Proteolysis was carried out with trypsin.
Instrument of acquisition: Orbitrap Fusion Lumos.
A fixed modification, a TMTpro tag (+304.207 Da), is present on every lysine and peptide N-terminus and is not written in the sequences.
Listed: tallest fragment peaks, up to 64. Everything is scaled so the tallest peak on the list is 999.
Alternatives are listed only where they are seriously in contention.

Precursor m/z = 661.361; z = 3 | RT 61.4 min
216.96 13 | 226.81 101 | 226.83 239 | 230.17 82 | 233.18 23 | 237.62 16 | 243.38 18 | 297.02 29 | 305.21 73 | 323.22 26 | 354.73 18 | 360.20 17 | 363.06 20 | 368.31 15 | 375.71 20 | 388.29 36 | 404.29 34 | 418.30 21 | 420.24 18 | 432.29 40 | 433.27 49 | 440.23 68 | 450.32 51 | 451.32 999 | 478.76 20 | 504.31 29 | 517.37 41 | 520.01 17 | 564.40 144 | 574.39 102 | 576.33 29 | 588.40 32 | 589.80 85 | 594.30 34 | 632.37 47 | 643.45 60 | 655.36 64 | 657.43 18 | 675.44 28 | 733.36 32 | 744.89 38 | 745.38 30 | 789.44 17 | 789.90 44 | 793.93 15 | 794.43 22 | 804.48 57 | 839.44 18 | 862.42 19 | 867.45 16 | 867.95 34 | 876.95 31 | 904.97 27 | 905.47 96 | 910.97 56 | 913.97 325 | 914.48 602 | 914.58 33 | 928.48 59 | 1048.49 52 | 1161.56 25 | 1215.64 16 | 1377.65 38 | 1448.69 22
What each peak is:
* 305.21 = tag ion
* 360.20 = y3
* 375.71 = y6++
* 404.29 = b1
* 440.23 = y7++
* 517.37 = b2
* 588.40 = b3
* 589.80 = y10++
* 594.30 = y5
* 655.36 = p-H2O+++
* 657.43 = b4-H2O
* 675.44 = b4
* 733.36 = y13++
* 789.90 = y14++
* 804.48 = b5
* 862.42 = y7-NH3
* 867.45 = b13-NH3++
* 1048.49 = y9-NH3
* 1161.56 = y10-NH3
* 1377.65 = y12-NH3
* 1448.69 = y13-NH3
ID: VIASELGEERFSQGR
Reliability: firm
Elemental formula: C79[13C]7H141N23[15N]2O28
Calculated monoisotopic mass: 1981.0553 Da
Matched intensity: 18%